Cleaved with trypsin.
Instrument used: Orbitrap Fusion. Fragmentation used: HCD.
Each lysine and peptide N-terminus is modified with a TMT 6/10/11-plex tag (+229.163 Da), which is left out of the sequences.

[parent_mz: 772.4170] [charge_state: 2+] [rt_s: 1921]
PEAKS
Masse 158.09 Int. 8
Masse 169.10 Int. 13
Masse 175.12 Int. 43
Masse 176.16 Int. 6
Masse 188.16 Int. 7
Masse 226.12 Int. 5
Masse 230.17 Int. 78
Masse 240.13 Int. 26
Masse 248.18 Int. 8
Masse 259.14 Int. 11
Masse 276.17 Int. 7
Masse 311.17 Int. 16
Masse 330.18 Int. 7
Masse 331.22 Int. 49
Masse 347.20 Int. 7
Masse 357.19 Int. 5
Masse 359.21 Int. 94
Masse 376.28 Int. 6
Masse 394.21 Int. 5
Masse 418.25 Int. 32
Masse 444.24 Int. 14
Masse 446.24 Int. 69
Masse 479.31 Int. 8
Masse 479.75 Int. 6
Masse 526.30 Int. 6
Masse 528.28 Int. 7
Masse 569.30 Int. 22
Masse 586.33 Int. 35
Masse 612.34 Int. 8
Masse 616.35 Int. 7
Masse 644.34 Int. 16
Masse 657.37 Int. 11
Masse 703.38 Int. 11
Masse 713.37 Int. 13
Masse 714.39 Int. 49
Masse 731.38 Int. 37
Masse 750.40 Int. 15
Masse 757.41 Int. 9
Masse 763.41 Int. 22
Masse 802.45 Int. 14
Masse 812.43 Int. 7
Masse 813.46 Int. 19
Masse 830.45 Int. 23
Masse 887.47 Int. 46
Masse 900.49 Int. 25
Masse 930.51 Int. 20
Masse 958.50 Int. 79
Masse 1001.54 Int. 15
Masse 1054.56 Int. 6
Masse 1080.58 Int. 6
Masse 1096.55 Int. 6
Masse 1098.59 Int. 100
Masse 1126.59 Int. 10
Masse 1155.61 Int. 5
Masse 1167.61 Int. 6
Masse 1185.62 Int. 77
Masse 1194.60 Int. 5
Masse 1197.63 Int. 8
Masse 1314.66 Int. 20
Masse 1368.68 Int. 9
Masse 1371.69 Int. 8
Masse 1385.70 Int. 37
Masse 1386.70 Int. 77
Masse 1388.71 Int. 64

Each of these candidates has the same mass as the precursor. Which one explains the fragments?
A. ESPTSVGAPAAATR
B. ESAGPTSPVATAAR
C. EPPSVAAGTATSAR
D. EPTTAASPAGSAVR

ESPTSVGAPAAATR, candidate A.

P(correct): 0.99
Marked peaks: 158.09 (y_1-NH3), 169.10 (internal AP), 175.12 (y_1), 226.12 (internal GAP), 230.17 (tag ion), 240.13 (internal APA), 259.14 (y_2-NH3), 276.17 (y_2), 311.17 (internal APAA), 330.18 (y_3-NH3), 331.22 (a_1), 347.20 (y_3), 359.21 (b_1), 418.25 (a_2), 446.24 (b_2), 569.30 (y_6-NH3), 586.33 (y_6), 616.35 (a_4), 644.34 (b_4), 657.37 (y_7), 703.38 (a_5), 713.37 (b_5-H2O), 714.39 (y_8), 731.38 (b_5), 763.41 (prec-H2O++), 802.45 (a_6), 812.43 (b_6-H2O), 813.46 (y_9), 830.45 (b_6), 887.47 (b_7), 900.49 (y_10), 930.51 (a_8), 958.50 (b_8), 1001.54 (y_11), 1080.58 (y_12-H2O), 1098.59 (y_12), 1126.59 (b_10), 1167.61 (y_13-H2O), 1185.62 (y_13), 1197.63 (b_11)